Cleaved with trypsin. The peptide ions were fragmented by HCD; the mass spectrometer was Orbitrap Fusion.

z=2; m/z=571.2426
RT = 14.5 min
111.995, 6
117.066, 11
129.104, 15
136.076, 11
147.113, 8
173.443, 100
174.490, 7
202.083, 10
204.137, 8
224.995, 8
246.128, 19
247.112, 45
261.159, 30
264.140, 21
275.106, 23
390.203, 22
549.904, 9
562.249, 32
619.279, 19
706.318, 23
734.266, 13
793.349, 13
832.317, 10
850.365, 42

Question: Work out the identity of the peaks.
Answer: {"y1-H2O+": 129.104, "Y immonium": 136.076, "y1+": 147.113, "y2+": 204.137, "y3+": 261.159, "a2+": 264.140, "b2-NH3+": 275.106, "y4+": 390.203, "precursor-H2O++": 562.249, "y6+": 619.279, "y8+": 793.349, "y9+": 850.365}

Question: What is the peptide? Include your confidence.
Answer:
1. QYGSSNDEGGK (high, 99%)

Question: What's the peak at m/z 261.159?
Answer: m/z 261.159, ion y3+, the last 3 residues (GGK), charge 1+.